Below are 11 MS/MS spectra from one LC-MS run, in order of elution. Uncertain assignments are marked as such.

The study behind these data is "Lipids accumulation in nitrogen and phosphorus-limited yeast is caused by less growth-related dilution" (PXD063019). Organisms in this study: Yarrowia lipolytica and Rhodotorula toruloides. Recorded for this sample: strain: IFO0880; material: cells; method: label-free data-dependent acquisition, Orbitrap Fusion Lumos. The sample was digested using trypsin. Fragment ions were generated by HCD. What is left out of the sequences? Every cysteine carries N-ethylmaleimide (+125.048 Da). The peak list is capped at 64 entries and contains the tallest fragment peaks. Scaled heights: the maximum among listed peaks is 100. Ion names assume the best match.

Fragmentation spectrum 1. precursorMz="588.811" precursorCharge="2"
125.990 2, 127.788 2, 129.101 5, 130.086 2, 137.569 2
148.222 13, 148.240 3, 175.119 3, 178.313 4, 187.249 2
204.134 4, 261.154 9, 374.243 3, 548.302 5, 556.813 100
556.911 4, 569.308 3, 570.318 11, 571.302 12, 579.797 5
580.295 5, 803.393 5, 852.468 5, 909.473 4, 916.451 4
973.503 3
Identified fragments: y2+ +GK (204.134), y3+ +G (261.154), y4+ +L (374.243), b5+ (569.308), b7+ +M[Oxidation]S (803.393), b8+ +L (916.451), b9+ +G (973.503), y1-H2O+ (129.101), y1-NH3+ (130.086), b8-CH4SO+ (852.468), precursor-CH4SO++ (556.813), precursor-H2O++ (579.797), precursor-NH3++ (580.295)
Likeliest peptide: RNIANM[Oxidation]SLGGK
ID confidence: highly likely

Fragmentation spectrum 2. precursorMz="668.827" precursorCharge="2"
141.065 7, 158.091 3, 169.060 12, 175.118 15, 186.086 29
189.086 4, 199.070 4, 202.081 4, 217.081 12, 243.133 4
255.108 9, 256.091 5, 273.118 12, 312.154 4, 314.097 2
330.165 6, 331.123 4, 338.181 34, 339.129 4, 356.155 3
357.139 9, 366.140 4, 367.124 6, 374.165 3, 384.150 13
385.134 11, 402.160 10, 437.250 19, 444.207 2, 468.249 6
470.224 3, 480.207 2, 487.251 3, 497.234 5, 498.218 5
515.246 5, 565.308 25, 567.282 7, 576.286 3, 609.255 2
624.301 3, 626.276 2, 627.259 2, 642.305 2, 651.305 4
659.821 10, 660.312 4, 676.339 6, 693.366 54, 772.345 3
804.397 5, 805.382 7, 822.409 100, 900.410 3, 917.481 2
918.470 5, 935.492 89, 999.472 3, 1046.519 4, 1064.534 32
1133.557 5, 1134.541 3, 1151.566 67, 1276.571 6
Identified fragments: y1+ +R (175.118), y2+ +Y (338.181), y3+ +V (437.250), y4+ +Q (565.308), y5+ +Q (693.366), y6+ +E (822.409), y7+ +L (935.492), y7++ (468.249), y8+ +E (1064.534), y9+ +S (1151.566), y9++ (576.286), b2+ +AN (186.086), b3+ +S (273.118), b4+ +E (402.160), b5+ +L (515.246), b7+ +EQ (772.345), b8+ +Q (900.410), b9+ +V (999.472), y5-NH3+ (676.339), y6-H2O+ (804.397), y6-NH3+ (805.382), y7-H2O+ (917.481), y7-NH3+ (918.470), y8-H2O+ (1046.519), y9-H2O+ (1133.557), y9-NH3+ (1134.541), y9-H2O++ (567.282), y10-H2O++ (624.301), b2-NH3+ (169.060), b3-H2O+ (255.108), b3-NH3+ (256.091), b4-H2O+ (384.150), b4-NH3+ (385.134), b5-H2O+ (497.234), b5-NH3+ (498.218), b6-H2O+ (626.276), b6-NH3+ (627.259), a2+ (158.091), a4+ (374.165), a5+ (487.251), precursor-H2O++ (659.821), precursor-NH3++ (660.312), int SE-CO (189.086), int SE-H2O (199.070), int NS (202.081), int SE (217.081), int EL (243.133), int SEL-H2O (312.154), int SEL (330.165), int NSE (331.123), int NSEL (444.207)
Likeliest peptide: ANSELEQQVYR
ID confidence: almost certain

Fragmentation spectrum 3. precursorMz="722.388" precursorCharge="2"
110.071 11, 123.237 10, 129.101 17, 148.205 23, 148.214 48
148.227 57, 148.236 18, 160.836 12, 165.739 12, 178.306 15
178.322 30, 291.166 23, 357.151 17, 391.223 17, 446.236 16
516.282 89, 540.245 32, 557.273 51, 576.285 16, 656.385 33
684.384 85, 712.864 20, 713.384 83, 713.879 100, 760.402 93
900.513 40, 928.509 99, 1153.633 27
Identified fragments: y3+ +SGK (291.166), y5+ +PQ (516.282), y7+ +PF (760.402), b7+ (684.384), b8++ +P (391.223), b9+ +F (928.509), b11+ +PQ (1153.633), a7+ (656.385), a9+ (900.513), precursor-H2O++ (713.384), precursor-NH3++ (713.879), int PFPQS (557.273)
Likeliest peptide: QRASGAIPFPQSGK
ID confidence: highly likely

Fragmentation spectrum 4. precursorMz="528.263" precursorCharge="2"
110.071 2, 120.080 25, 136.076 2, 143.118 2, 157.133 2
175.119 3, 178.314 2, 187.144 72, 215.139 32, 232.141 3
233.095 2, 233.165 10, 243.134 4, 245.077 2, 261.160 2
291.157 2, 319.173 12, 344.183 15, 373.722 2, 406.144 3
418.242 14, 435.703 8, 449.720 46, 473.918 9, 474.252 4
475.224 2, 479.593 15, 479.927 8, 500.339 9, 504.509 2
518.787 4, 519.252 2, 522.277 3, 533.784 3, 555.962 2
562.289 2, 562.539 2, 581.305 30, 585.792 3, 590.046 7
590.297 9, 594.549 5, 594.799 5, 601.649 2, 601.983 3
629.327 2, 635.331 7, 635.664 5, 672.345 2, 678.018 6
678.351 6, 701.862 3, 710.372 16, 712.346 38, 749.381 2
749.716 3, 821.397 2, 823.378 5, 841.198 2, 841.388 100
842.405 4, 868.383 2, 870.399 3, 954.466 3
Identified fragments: y1+ +R (175.119), y2+ +G (232.141), y3+ +S (319.173), y4+ +V (418.242), y5+ +Y (581.305), y5++ (291.157), y6+ +M (712.346), y7+ +E (841.388), y8+ +L (954.466), b2+ +TL (215.139), b3+ +E (344.183), b4+ +M (475.224), y7-H2O+ (823.378), a2+ (187.144), int LE (243.134), Y immonium (136.076)
Likeliest peptide: TLEMYVSGR
ID confidence: almost certain

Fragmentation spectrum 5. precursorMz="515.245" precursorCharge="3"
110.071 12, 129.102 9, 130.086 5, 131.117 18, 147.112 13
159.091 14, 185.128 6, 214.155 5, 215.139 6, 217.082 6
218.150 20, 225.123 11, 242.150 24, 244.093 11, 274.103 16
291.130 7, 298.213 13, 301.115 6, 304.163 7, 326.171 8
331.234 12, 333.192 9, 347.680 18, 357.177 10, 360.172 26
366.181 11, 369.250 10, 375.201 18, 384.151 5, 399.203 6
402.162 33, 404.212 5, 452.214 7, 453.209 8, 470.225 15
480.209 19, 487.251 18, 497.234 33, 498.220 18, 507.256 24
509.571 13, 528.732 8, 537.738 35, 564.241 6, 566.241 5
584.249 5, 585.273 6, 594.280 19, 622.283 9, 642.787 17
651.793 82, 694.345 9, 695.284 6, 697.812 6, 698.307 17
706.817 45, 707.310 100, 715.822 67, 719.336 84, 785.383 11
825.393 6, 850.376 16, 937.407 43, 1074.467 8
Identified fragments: y1+ +K (147.112), y2+ +W (333.192), y4+ +SS (507.256), y5+ +D (622.283), y6+ +P (719.336), y6++ (360.172), y7+ +M (850.376), y8+ +S (937.407), y9+ +H (1074.467), y9++ (537.738), y10++ +L (594.280), y11++ +D (651.793), y12++ +Q (715.822), b2+ +LQ (242.150), b3+ +D (357.177), b5++ +LH (304.163), b6+ +S (694.345), b6++ (347.680), b7+ +M (825.393), y1-H2O+ (129.102), y1-NH3+ (130.086), y9-H2O++ (528.732), y10-H2O++ (585.273), y11-H2O++ (642.787), y12-H2O++ (706.817), y12-NH3++ (707.310), b2-NH3+ (225.123), b8-NH3++ (453.209), a2+ (214.155), precursor-NH3+++ (509.571), int QD (244.093), H immonium (110.071), W immonium (159.091)
Likeliest peptide: LQDLHSMPDSSWK
ID confidence: almost certain

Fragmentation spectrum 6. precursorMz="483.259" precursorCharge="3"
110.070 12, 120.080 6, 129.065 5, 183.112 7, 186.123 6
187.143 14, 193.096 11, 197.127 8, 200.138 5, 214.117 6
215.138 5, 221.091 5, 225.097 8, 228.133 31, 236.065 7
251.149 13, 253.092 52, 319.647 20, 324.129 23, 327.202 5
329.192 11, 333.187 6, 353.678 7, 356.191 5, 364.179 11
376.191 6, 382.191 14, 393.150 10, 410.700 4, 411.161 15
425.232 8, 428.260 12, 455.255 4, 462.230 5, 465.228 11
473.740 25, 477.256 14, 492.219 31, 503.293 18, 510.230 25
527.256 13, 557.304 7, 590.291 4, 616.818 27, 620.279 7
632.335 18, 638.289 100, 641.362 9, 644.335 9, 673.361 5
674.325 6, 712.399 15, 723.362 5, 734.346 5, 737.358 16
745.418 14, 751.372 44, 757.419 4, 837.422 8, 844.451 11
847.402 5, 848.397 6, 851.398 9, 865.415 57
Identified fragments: y3+ +GPR (329.192), y4+ +V (428.260), y5+ +E (557.304), y6+ +S (644.335), y7+ +L (757.419), y8+ +S (844.451), b7-NH3+ (674.325), precursor-H2O+++ (477.256), H immonium (110.070)
Likeliest peptide: QGAPHLSLSEVGPR
ID confidence: highly likely

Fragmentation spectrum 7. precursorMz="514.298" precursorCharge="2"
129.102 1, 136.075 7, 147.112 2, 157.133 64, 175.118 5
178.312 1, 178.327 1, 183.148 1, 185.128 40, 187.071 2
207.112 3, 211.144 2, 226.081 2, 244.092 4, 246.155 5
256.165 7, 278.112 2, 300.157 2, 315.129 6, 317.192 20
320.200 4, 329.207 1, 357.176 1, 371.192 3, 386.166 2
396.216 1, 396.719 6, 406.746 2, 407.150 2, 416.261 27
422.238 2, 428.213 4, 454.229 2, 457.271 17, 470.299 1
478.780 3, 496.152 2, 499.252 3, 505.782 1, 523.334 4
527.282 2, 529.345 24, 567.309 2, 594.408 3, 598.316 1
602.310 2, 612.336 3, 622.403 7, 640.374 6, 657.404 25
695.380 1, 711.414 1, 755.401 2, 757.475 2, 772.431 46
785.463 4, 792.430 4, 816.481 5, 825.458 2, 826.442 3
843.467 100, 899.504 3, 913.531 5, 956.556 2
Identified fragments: y1+ +R (175.118), y2+ +A (246.155), y3+ +A (317.192), y4+ +V (416.261), y5+ +L (529.345), y6+ +Q (657.404), y6++ (329.207), y7+ +D (772.431), y8+ +A (843.467), y8++ (422.238), y9+ +L (956.556), y9++ (478.780), b2+ +AL (185.128), b3+ +A (256.165), b4+ +D (371.192), b5+ +Q (499.252), b6+ +L (612.336), y6-NH3+ (640.374), y7-NH3+ (755.401), y8-H2O+ (825.458), y8-NH3+ (826.442), a2+ (157.133), precursor-NH3++ (505.782), int AD (187.071), int DQ (244.092), int LAD (300.157), int ADQ (315.129), int DQL (357.176), int LADQ (428.213)
Likeliest peptide: ALADQLVAAR
ID confidence: almost certain

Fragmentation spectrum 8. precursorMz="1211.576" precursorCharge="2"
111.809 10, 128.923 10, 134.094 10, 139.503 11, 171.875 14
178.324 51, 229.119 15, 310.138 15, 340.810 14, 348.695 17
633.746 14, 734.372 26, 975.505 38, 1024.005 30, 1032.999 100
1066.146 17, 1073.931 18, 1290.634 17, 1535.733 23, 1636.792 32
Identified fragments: y8+ (734.372), y11+ +GAI (975.505), y14+ +TDV (1290.634), y17+ +GTS (1535.733), y18+ +T (1636.792), y22++ (1032.999), b2+ +DL (229.119), y22-H2O++ (1024.005)
Likeliest peptide: DLEPTETTGTSTDVGAIEATSAGAK
ID confidence: highly likely

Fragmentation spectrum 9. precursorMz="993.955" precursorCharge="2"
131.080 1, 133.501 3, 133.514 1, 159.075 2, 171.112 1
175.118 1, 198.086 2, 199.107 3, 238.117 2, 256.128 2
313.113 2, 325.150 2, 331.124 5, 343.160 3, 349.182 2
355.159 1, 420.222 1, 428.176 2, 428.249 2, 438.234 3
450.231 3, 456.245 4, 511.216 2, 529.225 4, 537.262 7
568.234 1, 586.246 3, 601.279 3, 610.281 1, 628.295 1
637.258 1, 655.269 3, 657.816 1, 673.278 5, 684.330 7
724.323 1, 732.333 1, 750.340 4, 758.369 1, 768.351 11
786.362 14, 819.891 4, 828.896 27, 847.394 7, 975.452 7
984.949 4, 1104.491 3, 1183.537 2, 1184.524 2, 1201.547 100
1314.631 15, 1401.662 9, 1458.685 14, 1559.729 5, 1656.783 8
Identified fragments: y1+ +R (175.118), y3+ +SS (349.182), y4+ +T (450.231), y5+ +S (537.262), y6+ +F (684.330), y7+ +Y (847.394), y8+ +Q (975.452), y9+ +E (1104.491), y10+ +P (1201.547), y10++ (601.279), y11+ +L (1314.631), y11++ (657.816), y12+ +S (1401.662), y13+ +G (1458.685), y14+ +T (1559.729), y15+ +P (1656.783), y15++ (828.896), b2+ +GT (159.075), b4+ +GD (331.124), b5+ +P (428.176), b6+ +T (529.225), b7+ +G (586.246), b8+ +S (673.278), b9+ +L (786.362), y10-H2O+ (1183.537), y10-NH3+ (1184.524), y15-H2O++ (819.891), b3-H2O+ (198.086), b4-H2O+ (313.113), b6-H2O+ (511.216), b7-H2O+ (568.234), b8-H2O+ (655.269), b9-H2O+ (768.351), a2+ (131.080), a9+ (758.369), precursor-H2O++ (984.949), int PT-CO (171.112), int PT (199.107), int PTG-H2O (238.117), int PTG (256.128), int PTGS (343.160), int PEQ (355.159), int PTGSL (456.245)
Likeliest peptide: GTGDPTGSLPEQYFSTSSR
ID confidence: almost certain

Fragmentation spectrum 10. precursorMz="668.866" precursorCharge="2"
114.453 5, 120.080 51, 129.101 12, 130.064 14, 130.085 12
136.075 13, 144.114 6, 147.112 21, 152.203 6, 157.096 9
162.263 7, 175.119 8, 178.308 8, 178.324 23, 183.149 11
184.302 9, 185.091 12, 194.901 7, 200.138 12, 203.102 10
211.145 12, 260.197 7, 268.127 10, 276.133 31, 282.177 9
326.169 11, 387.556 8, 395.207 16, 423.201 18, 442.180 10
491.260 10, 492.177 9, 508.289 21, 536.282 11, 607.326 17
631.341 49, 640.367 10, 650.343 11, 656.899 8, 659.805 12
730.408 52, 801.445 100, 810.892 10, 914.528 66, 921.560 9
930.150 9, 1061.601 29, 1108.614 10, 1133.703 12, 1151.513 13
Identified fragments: y1+ +K (147.112), y2+ +I (260.197), y6+ (631.341), y7+ +V (730.408), y8+ +A (801.445), y9+ +L (914.528), y10+ +F (1061.601), b3+ +AGF (276.133), b4+ +F (423.201), b5+ +L (536.282), b6+ +A (607.326), y1-H2O+ (129.101), y1-NH3+ (130.085), a4+ (395.207), a5+ (508.289), int VG (157.096), F immonium (120.080)
Likeliest peptide: AGFFLAVGNEAIK
ID confidence: almost certain

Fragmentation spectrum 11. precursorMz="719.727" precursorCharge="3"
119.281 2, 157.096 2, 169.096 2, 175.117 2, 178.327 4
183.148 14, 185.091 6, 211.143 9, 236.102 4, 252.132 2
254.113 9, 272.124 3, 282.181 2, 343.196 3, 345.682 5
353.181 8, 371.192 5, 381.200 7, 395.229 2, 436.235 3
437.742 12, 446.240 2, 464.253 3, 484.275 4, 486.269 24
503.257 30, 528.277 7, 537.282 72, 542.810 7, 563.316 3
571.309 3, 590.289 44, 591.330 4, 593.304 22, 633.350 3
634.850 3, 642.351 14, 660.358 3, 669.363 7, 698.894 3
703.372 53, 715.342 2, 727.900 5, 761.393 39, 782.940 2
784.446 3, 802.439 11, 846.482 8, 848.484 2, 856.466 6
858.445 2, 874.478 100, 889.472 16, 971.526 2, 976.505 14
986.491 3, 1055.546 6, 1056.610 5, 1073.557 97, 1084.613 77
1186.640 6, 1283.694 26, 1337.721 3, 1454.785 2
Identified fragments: y1+ +R (175.117), y5+ (503.257), y5++ (252.132), y6+ +S (590.289), y7+ +L (703.372), y8+ +V (802.439), y9+ +S (889.472), y10+ +S (976.505), y11+ +P (1073.557), y11++ (537.282), y12+ +L (1186.640), y13+ +P (1283.694), y13++ (642.351), y14++ +L (698.894), y16++ +PA (782.940), b6+ (593.304), b7++ +P (345.682), b8+ +A (761.393), b8++ (381.200), b9+ +L (874.478), b9++ (437.742), b10+ +P (971.526), b10++ (486.269), b11+ +L (1084.613), b11++ (542.810), b13++ +PS (634.850), b15++ +SV (727.900), b16++ +L (784.446), y9-H2O++ (436.235), y11-H2O+ (1055.546), y11-H2O++ (528.277), y13-H2O++ (633.350), b9-H2O+ (856.466), b14-H2O+ (1337.721), b14-H2O++ (669.363), a9+ (846.482), int VG (157.096), int PA (169.096), int LP-CO (183.148), int PS (185.091), int LP (211.143), int PSS-H2O (254.113), int PSS (272.124), int PAL (282.181), int PSSV (371.192), int PLPS (395.229), int PSSVL (484.275), int PSSVLS (571.309)
Likeliest peptide: HVGLGEPALPLPSSVLSPGSSR
ID confidence: more likely than not
Other candidates: HVGLGEPALPLPSSVISPGSSR (less likely)
Mass alone cannot separate the I and L versions.